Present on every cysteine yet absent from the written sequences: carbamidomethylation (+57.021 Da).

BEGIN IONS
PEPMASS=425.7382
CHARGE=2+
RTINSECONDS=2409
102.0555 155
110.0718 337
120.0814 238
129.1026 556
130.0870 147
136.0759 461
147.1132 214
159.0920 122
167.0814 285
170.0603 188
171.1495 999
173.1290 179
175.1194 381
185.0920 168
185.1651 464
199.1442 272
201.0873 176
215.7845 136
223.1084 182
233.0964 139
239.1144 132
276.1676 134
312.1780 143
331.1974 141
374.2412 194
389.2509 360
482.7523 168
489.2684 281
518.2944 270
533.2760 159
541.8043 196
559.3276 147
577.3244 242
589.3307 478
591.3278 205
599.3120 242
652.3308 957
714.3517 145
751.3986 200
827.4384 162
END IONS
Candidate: VVYN[Deamidated]GGIK [high, 95%]
PTMs: deamidation on N4
Calculated mass: 849.4596 Da
Error: +2.6 ppm
Matched intensity: 40%
Bond coverage: 5 of 7
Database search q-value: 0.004
From protein: Arsenite methyltransferase (As3mt, Q91WU5)
Protein positions: 274-281
Species: Mus musculus
Observed mass: 849.462 Da
Stretches of unproven order: G5-I7
Peak annotations: 147.1132 -> y1; 374.2412 -> y4; 489.2684 -> y5; 652.3308 -> y6; 751.3986 -> y7; 199.1442 -> b2; 129.1026 -> y1-18; 130.0870 -> y1-17; 171.1495 -> a2; 136.0759 -> Y immonium

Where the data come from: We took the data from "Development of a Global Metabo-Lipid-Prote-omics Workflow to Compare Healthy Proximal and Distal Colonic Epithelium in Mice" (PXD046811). Sampled organism(s): Mus musculus. Conditions of this sample: genotype: wild type; health: healthy. The protease used was trypsin. Fragmentation by HCD; spectra measured on Q Exactive HF-X.